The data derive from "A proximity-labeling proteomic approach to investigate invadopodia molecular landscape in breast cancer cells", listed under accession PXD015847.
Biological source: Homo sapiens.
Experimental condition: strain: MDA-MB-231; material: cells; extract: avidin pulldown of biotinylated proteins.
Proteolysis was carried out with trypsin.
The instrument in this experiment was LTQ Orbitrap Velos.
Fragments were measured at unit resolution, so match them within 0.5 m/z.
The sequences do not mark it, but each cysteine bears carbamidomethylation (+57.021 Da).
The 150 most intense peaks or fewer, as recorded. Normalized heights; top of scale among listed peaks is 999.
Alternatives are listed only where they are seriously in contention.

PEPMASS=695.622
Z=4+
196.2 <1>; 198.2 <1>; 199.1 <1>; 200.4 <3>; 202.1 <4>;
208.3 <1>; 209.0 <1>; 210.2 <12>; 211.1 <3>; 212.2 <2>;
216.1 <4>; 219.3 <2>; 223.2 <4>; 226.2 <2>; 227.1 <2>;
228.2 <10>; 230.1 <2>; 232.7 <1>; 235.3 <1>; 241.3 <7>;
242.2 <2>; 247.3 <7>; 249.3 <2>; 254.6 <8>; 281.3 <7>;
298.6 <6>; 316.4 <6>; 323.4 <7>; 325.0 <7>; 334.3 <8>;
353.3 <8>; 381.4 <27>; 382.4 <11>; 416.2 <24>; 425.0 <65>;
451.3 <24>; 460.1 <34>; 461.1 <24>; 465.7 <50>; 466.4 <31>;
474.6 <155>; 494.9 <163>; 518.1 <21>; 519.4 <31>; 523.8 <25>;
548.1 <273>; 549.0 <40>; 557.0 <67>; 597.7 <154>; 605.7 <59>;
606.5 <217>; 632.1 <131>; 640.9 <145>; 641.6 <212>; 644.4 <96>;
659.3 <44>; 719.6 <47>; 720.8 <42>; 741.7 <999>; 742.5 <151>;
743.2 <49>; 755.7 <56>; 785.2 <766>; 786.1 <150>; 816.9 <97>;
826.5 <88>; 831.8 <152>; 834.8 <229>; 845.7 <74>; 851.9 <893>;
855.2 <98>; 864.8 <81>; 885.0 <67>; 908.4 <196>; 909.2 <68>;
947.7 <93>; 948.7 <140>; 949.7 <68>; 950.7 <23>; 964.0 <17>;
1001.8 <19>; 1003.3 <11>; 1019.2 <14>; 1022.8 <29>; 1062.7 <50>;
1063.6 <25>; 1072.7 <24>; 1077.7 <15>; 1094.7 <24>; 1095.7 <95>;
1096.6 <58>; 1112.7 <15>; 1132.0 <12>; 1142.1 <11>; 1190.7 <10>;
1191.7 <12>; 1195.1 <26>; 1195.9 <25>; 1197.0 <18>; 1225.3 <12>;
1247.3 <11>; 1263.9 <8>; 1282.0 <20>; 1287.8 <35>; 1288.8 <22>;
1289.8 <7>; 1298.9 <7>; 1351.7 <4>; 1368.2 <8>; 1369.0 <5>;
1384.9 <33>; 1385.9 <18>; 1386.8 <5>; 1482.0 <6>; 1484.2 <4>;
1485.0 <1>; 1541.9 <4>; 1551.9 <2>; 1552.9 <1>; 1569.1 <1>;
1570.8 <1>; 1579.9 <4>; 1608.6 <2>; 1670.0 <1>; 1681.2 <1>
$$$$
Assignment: QVAVRPQSVFVSPPPKDNNLSCALR
Conf.: 99%
Mods: only the fixed ones; Molecular formula: C121H199N37O36S; Backbone bonds with an ion: 9 of 24; Source protein: SH3 and PX domain-containing protein 2A (SH3PXD2A, Q5TCZ1); Position in protein: 974-998; Stretches of unproven order: Q1-V2, A3-F10, P15-K16, D17-S21, C22-A23, L24-R25
Labelled peaks: 519.4 y4, 1062.7 y9, 1287.8 y11, 644.4 y11 2+, 1384.9 y12, 741.7 y13 2+, 494.9 y13 3+, 785.2 y14 2+, 523.8 y14 3+, 834.8 y15 2+, 851.9 y23 3+, 831.8 b23 3+, 1094.7 b10-H2O, 1095.7 b10-NH3, 640.9 b12-H2O 2+, 474.6 y8 2+ or b9-H2O 2+, 606.5 y5 or b11 2+, 908.4 y16 2+ or b17-H2O 2+, 947.7 y8 or b9-H2O, 948.7 y17-H2O 2+ or b9-NH3, 1063.6 y9 iso1, 1096.6 b10-NH3 iso1, 1288.8 y11 iso1, 1385.9 y12 iso1